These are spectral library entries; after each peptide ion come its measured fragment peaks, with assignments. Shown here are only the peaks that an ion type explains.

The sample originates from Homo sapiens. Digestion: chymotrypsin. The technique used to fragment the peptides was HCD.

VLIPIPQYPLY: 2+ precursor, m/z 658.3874
136.076 [712] Y immonium
182.081 [324] y1+
185.165 [348] a2+
213.160 [1000] b2+
295.166 [72] y2+
324.229 [57] internal-LIP
326.244 [173] b3+
374.208 [60] y3-H2O+
389.183 [710] internal-PQY
392.219 [519] y3+
395.302 [67] a4+
423.298 [232] b4+
436.257 [143] internal-PIPQ
486.236 [59] internal-PQYP
536.382 [102] b5+
555.283 [264] y4+
599.320 [640] internal-PIPQY
696.374 [72] internal-PIPQYP
761.495 [51] b7+
763.371 [30] y6-NH3+
780.394 [540] y6+
924.556 [139] b8+
990.531 [131] y8+
Estimated confidence: 0.99